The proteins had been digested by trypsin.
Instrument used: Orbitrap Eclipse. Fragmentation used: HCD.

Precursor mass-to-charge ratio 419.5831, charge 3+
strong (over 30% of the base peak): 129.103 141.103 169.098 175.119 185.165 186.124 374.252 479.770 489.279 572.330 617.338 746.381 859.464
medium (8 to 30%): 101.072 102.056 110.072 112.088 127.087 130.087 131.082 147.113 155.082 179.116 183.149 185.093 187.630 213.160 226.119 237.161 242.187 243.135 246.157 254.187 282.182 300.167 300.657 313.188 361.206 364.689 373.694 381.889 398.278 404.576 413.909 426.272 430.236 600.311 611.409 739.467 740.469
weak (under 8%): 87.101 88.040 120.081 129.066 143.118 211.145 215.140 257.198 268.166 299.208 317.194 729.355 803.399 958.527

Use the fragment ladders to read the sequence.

The uncharged mass of the precursor at m/z 419.5831 (3+) is 1255.727 Da.

Series: y; read from: C-terminus; start: water plus a proton (19.018):
y1 175.119: +156.101 = R
y2 246.157: +71.038 = A
y3 374.252: +128.095 = K
y4 489.279: +115.027 = D
y5 617.338: +128.059 = Q
y6 746.381: +129.043 = E
y7 859.464: +113.083 = L/I
y8 958.527: +99.063 = V
Difference between MH+ and the last y ion: 298.21 = a gap of unknown composition

b series, N-terminal end first, starting from the mass of a proton (1.007):
b(n) 299.208: +298.201 = a gap of unknown composition
b(n) 398.278: +99.070 = V

So far the sequence reads {298.201}VLEQDKAR, with masses in place of the unread parts. Mass does not tell L from I, so L stands for either.

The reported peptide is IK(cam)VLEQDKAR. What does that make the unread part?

298.201 Da is IK(cam), whose residues add up to 298.200.
Its calculated mass is 1255.725 Da, and the precursor gives 1255.727.

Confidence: 0.85
Labelled peaks: 88.040 -> imm D | 101.072 -> imm Q | 102.056 -> imm E | 112.088 -> imm R-NH3 | 141.103 -> b2-H2O++ | 175.119 -> y1 | 179.116 -> y3-NH3++ | 185.165 -> int VL-CO | 187.630 -> y3++ | 213.160 -> int VL | 215.140 -> int LE-CO | 243.135 -> int LE | 246.157 -> y2 | 282.182 -> b2-NH3 | 299.208 -> b2 | 300.167 -> y5-H2O++ | 300.657 -> y5-NH3++ | 364.689 -> y6-H2O++ | 373.694 -> y6++ | 374.252 -> y3 | 381.889 -> y9+++ | 398.278 -> b3 | 413.909 -> prec-NH3+++ | 430.236 -> y7++ | 479.770 -> y8++ | 489.279 -> y4 | 572.330 -> y9++ | 600.311 -> y5-NH3 | 617.338 -> y5 | 729.355 -> y6-NH3 | 746.381 -> y6 | 859.464 -> y7 | 958.527 -> y8